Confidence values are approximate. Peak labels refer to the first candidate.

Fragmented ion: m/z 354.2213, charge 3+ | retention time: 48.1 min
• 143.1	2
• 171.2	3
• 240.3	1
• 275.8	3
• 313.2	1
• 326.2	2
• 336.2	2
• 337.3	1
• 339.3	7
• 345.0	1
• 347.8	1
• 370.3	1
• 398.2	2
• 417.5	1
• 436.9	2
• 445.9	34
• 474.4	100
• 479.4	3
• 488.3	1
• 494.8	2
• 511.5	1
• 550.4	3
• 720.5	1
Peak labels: y3 = 479.4, y4 = 550.4, y4^2 = 275.8, y6 = 720.5, y8^2 = 445.9, y9^2 = 474.4, b2 = 171.2, b5 = 398.2
Top candidate: IGGIGLAFK(cam)K
Assignment confidence: moderate
Also possible: IGGIGLAFKK(cam) (very weak)
Measured neutral mass: 1059.642 Da

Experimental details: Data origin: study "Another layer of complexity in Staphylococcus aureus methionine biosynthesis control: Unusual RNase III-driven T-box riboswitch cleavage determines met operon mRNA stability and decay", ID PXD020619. Derived from Staphylococcus aureus subsp. aureus str. Newman. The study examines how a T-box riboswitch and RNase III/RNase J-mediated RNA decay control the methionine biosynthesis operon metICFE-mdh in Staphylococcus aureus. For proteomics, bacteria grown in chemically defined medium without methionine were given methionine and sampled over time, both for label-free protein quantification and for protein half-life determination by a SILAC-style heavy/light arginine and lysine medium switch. The sample: strain: Newman; material: cells; medium: chemically defined medium without methionine; treatment: methionine addition after methionine deprivation; dose: 10 mM methionine; time: 240 min after methionine addition; method: Orbitrap Elite, label-free. Proteins were proteolysed with trypsin. Ions fragmented via CID. Fragment m/z values are accurate only to about 0.5.